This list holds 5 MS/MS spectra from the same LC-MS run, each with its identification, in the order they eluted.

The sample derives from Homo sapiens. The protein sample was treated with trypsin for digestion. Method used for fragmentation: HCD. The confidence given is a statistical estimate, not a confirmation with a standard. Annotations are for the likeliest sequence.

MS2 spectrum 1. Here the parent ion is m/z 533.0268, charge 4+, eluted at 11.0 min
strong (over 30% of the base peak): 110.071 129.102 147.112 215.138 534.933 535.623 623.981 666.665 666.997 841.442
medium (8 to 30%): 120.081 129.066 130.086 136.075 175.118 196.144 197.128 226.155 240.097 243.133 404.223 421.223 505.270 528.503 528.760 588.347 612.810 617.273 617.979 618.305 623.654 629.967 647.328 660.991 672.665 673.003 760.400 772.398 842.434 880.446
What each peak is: y1-18 129.102; imm H 110.071; a2 215.138; y1 147.112; imm F 120.081; imm Y 136.075; b2 243.133; y16^3+ 13C 673.003; y1-17 130.086; y12^2+ 772.398; prec-17^4+ 528.760; y16^3+ 672.665; y10^2+ 647.328
Hits:
1. IEQSQHLFQAHKEKYDK (probable, 90%)

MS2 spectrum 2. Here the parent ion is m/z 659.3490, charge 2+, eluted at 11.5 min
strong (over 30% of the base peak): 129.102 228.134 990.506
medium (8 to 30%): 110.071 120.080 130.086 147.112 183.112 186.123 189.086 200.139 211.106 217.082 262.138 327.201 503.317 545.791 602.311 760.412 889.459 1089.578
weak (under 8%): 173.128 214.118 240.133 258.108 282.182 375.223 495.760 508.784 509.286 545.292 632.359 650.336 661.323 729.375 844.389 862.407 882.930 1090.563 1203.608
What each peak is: b2 228.134; y8 990.506; y1-18 129.102; y9 1089.578; y1 147.112; a2 200.139; b2-17 211.106; y7 889.459; y2 262.138; NV-28 internal 186.123; b3 327.201; y10^2+ 602.311; y6 760.412; y1-17 130.086; y4 503.317; y9^2+ 13C 545.791; y9^2+ 545.292; NV internal 214.118; prec-17^2+ 650.336; y3 375.223; y8^2+ 495.760; EQ internal 258.108; y5 632.359; y10 1203.608
Hits:
1. LNVTEQEKIDK isolated at M+1 (probable, 90%)

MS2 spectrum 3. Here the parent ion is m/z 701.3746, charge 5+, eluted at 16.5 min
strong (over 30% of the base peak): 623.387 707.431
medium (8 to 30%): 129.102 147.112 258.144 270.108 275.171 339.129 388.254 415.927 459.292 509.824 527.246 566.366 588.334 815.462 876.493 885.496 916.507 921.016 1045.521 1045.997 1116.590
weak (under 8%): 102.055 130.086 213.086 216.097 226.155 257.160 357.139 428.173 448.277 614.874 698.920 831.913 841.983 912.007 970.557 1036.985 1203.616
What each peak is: b11^2+ 623.387; b13^2+ 707.431; b18^2+ 921.016; y5 588.334; b11^3+ 415.927; y4 459.292; y8 916.507; y1-18 129.102; b10^2+ 566.366; y7 815.462; b9^2+ 509.824; y2 275.171; y3 388.254; b17-18^2+ 876.493; PDG internal 270.108; b17^2+ 885.496; y1 147.112; PDGSAV internal 527.246; y2-17 258.144; y10 1116.590; PD internal 213.086; y16^2+ 831.913; b12^3+ 448.277; b18-18^2+ 912.007; TN internal 216.097; b2 226.155; y2-18 257.160; y11 1203.616; b13-17^2+ 698.920; y21-17^2+ 1036.985; y1-17 130.086; PDGS internal 357.139; imm E 102.055; b19^2+ 970.557; b16^2+ 841.983; b11-17^2+ 614.874
Hits:
1. PKKKPTPIQLNPAPDGSAVN(+0.98)GTSSAETNLEALQK (confident, 98%)

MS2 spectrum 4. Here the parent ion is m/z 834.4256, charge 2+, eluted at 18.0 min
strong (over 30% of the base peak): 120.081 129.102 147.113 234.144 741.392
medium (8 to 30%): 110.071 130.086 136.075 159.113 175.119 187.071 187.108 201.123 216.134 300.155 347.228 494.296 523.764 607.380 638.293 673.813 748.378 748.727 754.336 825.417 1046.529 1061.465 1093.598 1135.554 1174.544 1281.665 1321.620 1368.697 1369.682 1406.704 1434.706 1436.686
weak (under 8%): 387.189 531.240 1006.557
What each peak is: y2 234.144; y1-18 129.102; y1 147.113; y14^2+ 741.392; imm F 120.081; b13 1321.620; b14 1434.706; y3 347.228; b11 1061.465; y1-17 130.086; y2-18 216.134; y10 1093.598; b12 1174.544; a14 1406.704; y12 1281.665; LS internal 201.123; y13 1368.697; prec-18^2+ 825.417; b3 300.155; y4 494.296; b2 187.071; y5 607.380; b11^2+ 531.240; y9 1006.557; b4 387.189
Hits:
1. ADLSGMSGARDIFISK (confident, 99%)

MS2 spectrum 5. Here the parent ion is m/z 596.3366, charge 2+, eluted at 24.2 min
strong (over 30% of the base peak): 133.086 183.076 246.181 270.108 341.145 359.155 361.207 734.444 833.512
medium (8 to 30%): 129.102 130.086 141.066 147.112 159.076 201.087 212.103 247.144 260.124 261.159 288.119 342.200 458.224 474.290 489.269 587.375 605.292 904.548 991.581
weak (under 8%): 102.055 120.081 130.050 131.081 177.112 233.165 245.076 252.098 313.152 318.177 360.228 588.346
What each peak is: b3-18 270.108; b4-18 341.145; y6 734.444; b2-18 183.076; b4 359.155; y2 246.181; y7 833.512; y3 361.207; y4 474.290; y1 147.112; b5 458.224; y5 587.375; b3 288.119; y8 904.548; b2 201.087; FILD internal 489.269; AS internal 159.076; y1-18 129.102; FI internal 261.159; VF internal 247.144; a3 260.124; y9 991.581; y1-17 130.086; ILD internal 342.200; AS-18 internal 141.066; b6 605.292; b1 130.050; AS-28 internal 131.081; imm F 120.081; VFI internal 360.228; FI-28 internal 233.165; a1 102.055
Hits:
1. (+42.01)-SASAVFILDVK (confident, 99%)